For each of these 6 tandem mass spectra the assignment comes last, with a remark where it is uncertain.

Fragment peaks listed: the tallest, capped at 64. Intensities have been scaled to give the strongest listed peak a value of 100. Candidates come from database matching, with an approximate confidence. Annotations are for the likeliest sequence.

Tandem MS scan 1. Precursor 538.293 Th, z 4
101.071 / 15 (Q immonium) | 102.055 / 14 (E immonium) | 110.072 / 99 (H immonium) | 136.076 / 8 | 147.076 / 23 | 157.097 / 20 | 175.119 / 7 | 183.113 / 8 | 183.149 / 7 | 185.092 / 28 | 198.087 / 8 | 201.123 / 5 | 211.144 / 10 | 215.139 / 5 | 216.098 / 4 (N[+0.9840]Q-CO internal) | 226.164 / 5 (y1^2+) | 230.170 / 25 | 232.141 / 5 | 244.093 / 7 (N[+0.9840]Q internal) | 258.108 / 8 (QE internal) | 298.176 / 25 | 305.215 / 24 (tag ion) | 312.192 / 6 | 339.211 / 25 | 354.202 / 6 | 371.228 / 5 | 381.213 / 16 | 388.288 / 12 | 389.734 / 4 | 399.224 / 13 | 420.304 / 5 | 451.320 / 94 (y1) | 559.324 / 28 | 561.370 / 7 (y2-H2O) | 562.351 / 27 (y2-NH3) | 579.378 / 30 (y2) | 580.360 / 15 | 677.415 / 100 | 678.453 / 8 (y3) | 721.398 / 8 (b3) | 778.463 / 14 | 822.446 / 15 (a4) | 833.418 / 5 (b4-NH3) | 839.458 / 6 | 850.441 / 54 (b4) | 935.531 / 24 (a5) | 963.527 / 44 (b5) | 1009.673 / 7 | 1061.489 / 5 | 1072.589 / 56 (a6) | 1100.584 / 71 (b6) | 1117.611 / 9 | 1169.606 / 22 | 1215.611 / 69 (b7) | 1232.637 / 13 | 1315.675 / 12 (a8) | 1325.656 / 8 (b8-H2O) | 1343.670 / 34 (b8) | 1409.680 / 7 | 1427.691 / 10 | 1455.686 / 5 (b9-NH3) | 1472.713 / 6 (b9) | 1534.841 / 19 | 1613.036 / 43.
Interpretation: [+304.2071]-RMEELHN[+0.9840]QEVQK[+304.2071] (fairly confident)
Matched intensity: 57%; Backbone bonds with an ion: 9 of 11; Source protein: Non-POU domain-containing octamer-binding protein (NONO, Q15233); Position in protein: 325-336

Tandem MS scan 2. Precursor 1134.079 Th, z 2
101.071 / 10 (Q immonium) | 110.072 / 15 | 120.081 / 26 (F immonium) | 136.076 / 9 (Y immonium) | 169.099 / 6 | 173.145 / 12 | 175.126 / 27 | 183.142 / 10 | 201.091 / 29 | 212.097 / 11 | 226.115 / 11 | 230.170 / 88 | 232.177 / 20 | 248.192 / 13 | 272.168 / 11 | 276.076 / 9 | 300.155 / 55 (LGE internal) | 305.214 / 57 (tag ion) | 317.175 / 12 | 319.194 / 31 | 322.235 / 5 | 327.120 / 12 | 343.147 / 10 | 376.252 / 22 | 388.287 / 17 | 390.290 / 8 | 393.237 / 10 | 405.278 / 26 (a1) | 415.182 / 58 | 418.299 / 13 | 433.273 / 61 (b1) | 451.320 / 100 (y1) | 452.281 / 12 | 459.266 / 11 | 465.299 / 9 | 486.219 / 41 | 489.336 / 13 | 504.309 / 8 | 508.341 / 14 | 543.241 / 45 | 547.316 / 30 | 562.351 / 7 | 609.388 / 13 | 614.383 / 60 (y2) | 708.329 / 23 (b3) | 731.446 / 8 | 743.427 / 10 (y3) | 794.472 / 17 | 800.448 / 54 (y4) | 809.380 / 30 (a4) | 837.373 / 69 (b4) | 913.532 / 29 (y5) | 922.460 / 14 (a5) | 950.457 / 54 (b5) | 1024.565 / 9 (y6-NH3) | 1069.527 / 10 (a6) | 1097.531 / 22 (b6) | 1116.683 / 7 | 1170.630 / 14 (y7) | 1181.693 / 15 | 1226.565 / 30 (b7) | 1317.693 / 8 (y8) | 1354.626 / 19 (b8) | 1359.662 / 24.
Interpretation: [+304.2071]-QN[+0.9840]C[+57.0215]ELFEQLGEYK[+304.2071] (fairly confident)
Matched intensity: 52%; Backbone bonds with an ion: 11 of 12; Source protein: Albumin (ALB, P02768); Position in protein: 414-426

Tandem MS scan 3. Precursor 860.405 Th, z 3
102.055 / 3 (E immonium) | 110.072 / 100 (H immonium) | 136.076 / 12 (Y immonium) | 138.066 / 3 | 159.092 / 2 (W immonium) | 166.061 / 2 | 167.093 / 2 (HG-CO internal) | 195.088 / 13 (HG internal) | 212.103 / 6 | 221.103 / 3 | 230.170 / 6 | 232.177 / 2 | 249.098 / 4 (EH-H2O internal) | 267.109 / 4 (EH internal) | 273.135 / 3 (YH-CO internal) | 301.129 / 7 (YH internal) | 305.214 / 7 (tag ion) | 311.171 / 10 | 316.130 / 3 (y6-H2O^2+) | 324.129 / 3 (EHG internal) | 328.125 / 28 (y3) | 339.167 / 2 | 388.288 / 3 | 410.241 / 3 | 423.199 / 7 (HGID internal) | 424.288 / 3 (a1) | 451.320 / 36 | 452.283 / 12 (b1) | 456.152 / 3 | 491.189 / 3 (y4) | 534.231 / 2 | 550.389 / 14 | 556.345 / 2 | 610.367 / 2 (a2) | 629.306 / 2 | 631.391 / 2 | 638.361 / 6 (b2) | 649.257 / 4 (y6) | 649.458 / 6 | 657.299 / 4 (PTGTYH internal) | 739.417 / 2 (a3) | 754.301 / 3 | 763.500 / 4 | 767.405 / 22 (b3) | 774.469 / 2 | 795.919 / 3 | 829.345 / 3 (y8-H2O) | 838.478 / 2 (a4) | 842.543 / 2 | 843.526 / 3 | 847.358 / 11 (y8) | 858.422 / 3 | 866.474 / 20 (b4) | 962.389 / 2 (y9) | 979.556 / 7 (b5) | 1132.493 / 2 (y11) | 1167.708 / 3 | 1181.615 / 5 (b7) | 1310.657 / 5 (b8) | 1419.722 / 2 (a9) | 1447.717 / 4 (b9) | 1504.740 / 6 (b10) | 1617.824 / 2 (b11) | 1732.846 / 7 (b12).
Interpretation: [+304.2071]-FWEVISDEHGIDPTGTYHGD (confident)
Matched intensity: 72%; Backbone bonds with an ion: 14 of 19; Termini: one end was not made by the enzyme

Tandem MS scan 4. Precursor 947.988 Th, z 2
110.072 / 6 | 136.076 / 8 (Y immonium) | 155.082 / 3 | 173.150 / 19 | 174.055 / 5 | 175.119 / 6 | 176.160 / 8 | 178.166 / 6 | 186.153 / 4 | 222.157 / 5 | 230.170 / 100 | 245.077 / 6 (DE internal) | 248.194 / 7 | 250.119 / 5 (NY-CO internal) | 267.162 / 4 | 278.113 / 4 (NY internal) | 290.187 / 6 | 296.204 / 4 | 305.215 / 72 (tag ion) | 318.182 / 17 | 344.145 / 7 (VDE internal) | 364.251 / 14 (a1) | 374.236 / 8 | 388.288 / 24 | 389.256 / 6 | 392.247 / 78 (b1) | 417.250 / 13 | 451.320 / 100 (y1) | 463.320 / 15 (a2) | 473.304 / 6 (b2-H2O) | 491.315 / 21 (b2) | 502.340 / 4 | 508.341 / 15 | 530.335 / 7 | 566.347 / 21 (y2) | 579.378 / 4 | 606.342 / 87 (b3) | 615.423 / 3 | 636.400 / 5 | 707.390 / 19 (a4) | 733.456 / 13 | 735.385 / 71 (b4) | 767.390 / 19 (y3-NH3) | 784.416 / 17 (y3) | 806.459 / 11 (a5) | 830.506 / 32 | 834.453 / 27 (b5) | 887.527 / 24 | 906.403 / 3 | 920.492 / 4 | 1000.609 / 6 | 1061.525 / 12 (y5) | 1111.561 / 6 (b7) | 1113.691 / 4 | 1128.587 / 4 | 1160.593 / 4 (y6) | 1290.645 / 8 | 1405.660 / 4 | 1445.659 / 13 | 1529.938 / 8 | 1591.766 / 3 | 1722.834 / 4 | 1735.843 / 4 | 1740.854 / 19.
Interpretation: [+304.2071]-SVDEVNYW[+31.9898]DK[+304.2071] (fairly confident)
Matched intensity: 59%; Backbone bonds with an ion: 8 of 9; Source protein: 2-oxoisovalerate dehydrogenase subunit alpha, mitochondrial (BCKDHA, P12694); Position in protein: 347-356

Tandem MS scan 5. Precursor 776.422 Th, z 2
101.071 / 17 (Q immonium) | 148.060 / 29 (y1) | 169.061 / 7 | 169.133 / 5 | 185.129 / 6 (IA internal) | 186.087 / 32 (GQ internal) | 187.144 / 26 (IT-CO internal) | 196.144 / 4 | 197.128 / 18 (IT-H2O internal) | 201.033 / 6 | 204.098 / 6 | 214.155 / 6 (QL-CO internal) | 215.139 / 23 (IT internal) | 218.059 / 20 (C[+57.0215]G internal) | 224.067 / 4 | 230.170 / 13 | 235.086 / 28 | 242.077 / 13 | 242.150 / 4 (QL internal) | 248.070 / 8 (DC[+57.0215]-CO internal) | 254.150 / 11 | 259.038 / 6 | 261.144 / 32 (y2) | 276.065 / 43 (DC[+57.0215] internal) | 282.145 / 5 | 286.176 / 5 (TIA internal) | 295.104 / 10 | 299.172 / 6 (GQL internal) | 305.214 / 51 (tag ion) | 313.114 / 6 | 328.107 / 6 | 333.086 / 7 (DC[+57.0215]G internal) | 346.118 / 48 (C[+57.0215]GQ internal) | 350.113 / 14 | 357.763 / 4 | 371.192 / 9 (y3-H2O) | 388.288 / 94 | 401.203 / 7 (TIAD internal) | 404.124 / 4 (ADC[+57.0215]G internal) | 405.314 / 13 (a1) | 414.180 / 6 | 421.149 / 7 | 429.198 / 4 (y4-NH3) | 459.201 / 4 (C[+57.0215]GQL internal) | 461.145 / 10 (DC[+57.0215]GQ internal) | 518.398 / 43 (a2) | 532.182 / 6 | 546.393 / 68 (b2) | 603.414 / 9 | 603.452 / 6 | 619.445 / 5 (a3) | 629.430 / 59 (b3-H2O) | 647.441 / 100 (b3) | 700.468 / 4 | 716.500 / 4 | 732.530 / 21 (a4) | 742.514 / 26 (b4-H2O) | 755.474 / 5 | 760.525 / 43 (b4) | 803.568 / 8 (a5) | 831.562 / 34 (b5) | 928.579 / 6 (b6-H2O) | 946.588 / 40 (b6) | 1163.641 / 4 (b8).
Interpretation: K[+304.2071]ITIADC[+57.0215]GQLE (confident)
Matched intensity: 75%; Backbone bonds with an ion: 8 of 10; Source protein: Peptidyl-prolyl cis-trans isomerase A (PPIA, P62937); Position in protein: 155-165

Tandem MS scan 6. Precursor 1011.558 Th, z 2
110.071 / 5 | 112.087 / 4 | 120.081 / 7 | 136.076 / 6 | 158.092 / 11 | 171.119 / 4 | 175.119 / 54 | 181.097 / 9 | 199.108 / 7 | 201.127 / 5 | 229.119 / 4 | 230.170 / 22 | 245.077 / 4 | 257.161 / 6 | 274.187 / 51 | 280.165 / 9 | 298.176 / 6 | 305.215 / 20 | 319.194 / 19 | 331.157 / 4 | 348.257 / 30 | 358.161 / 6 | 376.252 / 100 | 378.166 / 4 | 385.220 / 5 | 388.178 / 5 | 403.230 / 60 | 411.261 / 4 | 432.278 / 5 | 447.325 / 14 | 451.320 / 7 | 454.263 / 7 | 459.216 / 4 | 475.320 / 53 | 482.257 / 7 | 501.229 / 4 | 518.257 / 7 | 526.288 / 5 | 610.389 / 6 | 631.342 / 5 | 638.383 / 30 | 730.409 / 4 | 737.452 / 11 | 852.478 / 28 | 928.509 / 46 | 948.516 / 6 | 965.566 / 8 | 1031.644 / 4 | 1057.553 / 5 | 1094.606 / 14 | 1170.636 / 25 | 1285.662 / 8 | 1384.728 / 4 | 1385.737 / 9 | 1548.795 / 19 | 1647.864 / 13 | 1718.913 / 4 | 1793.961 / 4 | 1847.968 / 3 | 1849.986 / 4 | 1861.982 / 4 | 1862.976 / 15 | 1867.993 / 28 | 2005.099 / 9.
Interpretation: not identified

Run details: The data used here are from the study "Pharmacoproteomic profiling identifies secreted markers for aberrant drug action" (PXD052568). This sample is of Homo sapiens origin. Enzymatic digestion was performed using trypsin.